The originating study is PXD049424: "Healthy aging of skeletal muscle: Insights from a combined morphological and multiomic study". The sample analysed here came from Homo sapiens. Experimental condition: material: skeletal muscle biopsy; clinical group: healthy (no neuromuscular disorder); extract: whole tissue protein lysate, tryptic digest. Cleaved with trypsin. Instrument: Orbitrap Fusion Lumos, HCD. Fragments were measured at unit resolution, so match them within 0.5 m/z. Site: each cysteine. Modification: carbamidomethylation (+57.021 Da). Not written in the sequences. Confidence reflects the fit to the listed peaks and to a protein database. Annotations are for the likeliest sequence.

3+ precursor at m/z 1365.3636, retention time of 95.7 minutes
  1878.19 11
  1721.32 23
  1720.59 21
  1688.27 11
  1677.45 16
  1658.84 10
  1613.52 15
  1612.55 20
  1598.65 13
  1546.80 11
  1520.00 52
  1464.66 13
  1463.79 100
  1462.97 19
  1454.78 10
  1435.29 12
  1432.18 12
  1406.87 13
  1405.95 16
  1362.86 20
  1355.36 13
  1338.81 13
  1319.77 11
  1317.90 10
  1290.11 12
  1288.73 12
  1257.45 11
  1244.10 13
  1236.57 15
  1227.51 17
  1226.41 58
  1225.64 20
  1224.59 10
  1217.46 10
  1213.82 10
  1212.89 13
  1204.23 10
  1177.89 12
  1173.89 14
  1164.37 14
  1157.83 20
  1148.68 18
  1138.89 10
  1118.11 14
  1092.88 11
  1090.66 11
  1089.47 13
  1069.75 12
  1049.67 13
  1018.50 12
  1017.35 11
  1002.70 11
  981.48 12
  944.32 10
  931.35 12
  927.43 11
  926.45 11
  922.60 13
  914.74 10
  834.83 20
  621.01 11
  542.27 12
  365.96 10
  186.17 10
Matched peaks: -
What it could be: no confident match
Precursor neutral mass: 4093.069 Da